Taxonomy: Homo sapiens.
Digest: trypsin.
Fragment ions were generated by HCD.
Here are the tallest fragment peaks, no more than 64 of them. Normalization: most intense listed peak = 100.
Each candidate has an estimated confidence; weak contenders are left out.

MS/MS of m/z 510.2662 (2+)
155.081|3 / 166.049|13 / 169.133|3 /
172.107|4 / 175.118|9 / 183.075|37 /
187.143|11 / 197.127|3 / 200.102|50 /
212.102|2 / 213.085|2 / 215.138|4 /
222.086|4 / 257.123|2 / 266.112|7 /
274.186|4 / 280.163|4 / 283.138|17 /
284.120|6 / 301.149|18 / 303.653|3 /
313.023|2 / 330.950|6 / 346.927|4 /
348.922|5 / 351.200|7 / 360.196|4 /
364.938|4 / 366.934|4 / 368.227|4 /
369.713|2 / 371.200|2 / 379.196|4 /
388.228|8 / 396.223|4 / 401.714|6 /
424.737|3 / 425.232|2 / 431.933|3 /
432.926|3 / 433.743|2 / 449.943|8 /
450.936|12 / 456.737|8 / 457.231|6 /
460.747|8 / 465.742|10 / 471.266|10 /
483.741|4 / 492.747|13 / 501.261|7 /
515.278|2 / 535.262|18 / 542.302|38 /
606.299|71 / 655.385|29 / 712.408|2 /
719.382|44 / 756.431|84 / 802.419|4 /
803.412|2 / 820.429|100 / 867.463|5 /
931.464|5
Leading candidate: AQTLAM(+15.99)NVR
Confidence: 0.99
Alternatives: -
Calculated mass: 1018.5230 Da
Precursor mass error: -5.0 ppm
Bond coverage: 7 of 8
Protein match: MHC class I polypeptide-related sequence A (MICA, Q29983)
Fragment annotation: 172.107 (a2); 175.118 (y1); 183.075 (b2-NH3); 187.143 (int(TL-CO)); 197.127 (int(TL-H2O)); 200.102 (b2); 215.138 (int(TL)); 274.186 (y2); 283.138 (b3-H2O); 284.120 (b3-NH3); 301.149 (b3); 303.653 (y5++); 360.196 (y6++); 371.200 (y3-NH3); 388.228 (y3); 396.223 (b4-H2O); 401.714 (y7-H2O++); 465.742 (y8-H2O++); 471.266 (y4-CH4SO); 501.261 (p-H2O++); 535.262 (y4); 542.302 (y5-CH4SO); 606.299 (y5); 655.385 (y6-CH4SO); 719.382 (y6); 756.431 (y7-CH4SO); 802.419 (y7-H2O); 820.429 (y7); 931.464 (y8-NH3)